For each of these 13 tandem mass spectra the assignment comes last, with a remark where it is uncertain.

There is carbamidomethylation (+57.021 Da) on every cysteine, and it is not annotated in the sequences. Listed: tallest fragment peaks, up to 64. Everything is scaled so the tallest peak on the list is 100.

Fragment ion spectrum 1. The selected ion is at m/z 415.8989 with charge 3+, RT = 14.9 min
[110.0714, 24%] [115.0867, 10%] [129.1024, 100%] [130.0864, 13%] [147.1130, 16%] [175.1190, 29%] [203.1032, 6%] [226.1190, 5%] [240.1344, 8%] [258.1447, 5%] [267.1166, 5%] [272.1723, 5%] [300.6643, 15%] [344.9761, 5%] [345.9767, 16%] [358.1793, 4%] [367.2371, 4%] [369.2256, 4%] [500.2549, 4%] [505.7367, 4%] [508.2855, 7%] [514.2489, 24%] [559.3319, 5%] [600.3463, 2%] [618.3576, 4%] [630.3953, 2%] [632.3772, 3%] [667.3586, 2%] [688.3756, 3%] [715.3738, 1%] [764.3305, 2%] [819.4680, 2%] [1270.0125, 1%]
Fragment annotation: -
Assignment: unknown

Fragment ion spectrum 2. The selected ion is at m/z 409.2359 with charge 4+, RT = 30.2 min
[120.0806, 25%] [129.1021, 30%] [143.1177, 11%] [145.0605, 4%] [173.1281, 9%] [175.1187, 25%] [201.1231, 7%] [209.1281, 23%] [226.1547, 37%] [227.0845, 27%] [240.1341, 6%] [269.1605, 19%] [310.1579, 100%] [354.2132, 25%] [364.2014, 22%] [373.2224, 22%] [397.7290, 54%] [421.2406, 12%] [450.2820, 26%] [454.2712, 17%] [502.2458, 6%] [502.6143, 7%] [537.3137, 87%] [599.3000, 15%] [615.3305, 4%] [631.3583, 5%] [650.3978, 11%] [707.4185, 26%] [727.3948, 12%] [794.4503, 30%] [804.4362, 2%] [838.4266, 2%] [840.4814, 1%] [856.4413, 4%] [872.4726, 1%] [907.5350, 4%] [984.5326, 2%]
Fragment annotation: -
Assignment: not identified

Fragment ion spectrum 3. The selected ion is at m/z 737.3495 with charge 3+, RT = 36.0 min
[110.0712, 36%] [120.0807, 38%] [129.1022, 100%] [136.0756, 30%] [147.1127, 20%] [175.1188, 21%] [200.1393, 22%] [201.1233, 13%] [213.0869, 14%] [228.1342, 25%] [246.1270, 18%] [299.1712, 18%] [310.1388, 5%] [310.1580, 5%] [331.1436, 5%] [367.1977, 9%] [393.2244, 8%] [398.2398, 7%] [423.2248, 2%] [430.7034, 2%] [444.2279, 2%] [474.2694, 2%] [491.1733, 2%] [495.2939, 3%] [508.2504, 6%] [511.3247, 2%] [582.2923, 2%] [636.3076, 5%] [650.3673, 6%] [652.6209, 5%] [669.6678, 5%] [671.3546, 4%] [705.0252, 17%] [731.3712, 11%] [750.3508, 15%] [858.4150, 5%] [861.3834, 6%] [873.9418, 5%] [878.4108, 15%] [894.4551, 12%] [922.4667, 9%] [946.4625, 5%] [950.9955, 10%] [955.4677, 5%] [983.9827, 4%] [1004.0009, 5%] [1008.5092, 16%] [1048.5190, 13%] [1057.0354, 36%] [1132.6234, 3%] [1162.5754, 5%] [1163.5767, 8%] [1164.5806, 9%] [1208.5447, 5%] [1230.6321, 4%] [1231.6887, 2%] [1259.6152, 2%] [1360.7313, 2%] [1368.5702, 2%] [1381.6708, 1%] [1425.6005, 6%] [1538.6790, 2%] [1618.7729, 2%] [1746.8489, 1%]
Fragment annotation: -
Assignment: no confident match

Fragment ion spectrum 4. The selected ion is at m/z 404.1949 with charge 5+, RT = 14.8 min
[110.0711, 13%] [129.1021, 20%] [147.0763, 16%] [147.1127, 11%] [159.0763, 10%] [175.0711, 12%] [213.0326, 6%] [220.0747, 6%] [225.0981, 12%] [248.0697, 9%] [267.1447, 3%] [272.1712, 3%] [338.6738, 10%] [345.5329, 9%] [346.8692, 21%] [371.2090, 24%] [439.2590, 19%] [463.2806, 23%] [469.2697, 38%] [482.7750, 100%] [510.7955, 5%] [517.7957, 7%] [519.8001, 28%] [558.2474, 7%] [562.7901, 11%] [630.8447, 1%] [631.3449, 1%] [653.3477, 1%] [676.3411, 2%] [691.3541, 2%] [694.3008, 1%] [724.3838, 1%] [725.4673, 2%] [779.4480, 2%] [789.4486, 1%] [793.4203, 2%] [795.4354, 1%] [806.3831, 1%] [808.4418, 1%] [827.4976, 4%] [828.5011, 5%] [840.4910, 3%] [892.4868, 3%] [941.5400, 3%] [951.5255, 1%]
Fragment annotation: -
Assignment: no confident match

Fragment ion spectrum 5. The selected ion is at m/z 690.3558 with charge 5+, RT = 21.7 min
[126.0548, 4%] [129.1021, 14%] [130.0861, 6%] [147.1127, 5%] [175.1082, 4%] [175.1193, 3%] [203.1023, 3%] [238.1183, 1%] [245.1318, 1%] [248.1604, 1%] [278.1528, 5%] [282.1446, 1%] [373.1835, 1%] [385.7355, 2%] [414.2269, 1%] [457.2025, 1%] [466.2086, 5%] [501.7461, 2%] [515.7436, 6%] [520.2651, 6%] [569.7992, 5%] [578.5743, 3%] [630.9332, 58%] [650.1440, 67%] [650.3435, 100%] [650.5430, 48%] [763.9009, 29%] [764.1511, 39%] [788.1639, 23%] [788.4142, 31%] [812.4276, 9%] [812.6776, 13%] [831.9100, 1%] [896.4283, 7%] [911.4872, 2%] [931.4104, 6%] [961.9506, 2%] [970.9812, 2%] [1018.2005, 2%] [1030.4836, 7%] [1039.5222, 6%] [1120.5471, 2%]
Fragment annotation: -
Assignment: unassigned

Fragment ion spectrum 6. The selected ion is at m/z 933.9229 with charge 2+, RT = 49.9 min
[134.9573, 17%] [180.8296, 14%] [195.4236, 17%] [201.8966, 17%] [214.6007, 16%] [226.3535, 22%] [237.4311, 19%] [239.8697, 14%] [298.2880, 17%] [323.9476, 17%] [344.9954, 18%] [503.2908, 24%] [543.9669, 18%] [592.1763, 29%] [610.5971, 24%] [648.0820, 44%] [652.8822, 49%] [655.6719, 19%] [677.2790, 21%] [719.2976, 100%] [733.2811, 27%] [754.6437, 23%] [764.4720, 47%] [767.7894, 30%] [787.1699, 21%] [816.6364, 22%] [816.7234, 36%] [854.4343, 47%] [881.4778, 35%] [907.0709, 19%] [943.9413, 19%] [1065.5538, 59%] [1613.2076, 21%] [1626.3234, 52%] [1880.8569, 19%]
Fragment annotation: -
Assignment: no confident match

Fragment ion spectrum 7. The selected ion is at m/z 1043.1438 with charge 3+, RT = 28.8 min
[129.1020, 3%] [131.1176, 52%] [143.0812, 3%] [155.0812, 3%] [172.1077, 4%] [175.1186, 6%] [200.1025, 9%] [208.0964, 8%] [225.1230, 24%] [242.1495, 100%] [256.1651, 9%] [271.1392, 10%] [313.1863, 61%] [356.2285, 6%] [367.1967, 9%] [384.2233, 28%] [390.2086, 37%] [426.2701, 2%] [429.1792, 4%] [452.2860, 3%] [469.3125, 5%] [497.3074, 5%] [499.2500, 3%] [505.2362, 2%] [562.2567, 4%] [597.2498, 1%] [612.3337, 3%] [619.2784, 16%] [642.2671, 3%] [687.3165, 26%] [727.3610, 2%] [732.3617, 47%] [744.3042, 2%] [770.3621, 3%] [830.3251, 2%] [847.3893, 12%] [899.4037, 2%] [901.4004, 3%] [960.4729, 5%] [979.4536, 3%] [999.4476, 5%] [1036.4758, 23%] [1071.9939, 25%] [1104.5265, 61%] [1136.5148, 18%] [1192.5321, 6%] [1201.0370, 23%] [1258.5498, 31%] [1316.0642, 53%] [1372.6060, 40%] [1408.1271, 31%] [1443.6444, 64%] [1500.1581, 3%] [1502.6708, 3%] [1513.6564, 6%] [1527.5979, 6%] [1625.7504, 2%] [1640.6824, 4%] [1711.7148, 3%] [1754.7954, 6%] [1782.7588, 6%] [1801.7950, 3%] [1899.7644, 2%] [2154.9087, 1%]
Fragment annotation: -
Assignment: unassigned

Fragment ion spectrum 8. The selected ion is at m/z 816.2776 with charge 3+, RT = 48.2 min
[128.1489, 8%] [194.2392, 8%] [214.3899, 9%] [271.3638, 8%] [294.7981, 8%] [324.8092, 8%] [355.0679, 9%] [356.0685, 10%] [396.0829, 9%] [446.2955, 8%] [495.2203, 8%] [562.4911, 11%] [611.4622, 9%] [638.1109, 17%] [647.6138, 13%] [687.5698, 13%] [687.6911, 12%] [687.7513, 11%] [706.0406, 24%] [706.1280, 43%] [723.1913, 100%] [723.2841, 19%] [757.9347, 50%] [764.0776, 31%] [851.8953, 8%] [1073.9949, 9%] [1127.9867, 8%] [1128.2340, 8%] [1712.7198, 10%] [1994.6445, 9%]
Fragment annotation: -
Assignment: unknown

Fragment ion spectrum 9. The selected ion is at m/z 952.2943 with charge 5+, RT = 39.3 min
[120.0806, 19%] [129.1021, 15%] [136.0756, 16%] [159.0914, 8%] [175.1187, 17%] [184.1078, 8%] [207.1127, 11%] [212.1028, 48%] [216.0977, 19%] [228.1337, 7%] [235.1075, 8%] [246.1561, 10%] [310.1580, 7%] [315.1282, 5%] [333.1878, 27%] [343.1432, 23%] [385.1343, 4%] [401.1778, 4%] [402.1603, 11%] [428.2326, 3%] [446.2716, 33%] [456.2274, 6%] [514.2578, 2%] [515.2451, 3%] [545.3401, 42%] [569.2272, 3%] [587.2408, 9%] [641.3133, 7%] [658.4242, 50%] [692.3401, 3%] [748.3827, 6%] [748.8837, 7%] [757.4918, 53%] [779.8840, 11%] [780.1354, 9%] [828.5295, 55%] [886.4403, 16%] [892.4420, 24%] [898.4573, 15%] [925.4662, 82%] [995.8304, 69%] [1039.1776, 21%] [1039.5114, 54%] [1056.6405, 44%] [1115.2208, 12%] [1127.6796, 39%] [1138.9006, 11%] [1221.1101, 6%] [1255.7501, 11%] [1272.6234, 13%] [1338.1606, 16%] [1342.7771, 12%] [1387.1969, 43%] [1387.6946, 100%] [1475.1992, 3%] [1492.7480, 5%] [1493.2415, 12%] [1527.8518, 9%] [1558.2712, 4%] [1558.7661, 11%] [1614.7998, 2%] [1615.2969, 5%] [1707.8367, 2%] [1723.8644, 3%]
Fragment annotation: -
Assignment: no peptide assigned

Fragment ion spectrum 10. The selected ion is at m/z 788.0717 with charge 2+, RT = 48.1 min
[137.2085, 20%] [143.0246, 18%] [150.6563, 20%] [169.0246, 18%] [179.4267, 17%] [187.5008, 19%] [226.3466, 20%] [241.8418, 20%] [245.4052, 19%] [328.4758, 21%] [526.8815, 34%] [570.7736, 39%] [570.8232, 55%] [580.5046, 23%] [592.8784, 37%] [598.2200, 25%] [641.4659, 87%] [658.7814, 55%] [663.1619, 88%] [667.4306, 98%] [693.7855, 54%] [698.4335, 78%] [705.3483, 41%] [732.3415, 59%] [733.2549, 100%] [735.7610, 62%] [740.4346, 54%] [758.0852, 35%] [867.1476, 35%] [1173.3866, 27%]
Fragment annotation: -
Assignment: unassigned

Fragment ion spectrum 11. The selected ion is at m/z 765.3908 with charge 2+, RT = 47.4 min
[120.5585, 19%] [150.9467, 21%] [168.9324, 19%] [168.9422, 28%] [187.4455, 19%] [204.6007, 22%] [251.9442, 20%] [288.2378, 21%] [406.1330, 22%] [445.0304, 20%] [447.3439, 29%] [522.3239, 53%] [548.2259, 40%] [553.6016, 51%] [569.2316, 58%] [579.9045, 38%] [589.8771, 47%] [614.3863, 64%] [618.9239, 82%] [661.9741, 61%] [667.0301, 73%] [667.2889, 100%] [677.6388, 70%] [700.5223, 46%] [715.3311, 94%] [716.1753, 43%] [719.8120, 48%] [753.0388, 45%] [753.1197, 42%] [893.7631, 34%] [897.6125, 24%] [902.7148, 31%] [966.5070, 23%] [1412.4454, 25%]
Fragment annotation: -
Assignment: no confident match

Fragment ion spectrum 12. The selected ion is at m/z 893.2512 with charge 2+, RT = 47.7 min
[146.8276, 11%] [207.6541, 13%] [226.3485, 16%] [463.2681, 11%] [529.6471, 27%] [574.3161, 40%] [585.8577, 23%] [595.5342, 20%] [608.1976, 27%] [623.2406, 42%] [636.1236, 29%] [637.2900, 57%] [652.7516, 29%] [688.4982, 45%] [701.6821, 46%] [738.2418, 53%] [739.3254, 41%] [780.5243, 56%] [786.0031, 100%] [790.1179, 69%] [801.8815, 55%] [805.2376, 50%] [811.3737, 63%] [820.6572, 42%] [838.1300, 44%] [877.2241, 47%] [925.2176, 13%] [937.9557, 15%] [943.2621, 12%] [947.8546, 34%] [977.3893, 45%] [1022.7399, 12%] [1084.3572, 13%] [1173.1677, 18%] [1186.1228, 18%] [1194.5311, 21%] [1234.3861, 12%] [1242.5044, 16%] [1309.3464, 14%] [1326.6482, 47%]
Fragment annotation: -
Assignment: unidentified

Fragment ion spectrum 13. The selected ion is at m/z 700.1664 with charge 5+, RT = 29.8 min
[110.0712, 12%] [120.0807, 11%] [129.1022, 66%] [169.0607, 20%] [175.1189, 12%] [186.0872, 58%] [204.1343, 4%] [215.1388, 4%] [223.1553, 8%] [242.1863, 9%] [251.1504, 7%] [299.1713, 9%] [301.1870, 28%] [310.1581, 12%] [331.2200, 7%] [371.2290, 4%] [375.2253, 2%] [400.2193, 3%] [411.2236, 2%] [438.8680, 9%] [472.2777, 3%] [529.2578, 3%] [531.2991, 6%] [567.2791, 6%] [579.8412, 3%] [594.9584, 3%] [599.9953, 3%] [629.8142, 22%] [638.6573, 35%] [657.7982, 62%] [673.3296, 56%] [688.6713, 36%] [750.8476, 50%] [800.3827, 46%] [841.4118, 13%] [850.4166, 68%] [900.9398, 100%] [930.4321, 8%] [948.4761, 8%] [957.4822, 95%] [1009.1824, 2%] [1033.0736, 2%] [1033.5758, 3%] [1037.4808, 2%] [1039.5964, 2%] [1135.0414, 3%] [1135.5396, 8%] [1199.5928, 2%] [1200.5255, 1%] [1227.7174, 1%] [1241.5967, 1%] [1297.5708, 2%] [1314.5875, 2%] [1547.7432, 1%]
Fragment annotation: -
Assignment: none found

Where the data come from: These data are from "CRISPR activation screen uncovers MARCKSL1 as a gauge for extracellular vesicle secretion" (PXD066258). The sample material stems from Homo sapiens. TurboID streptavidin pull-down gel bands; reduction, alkylation, in-gel trypsin digestion. Proteolytic enzyme: trypsin. How were the ions fragmented? By HCD.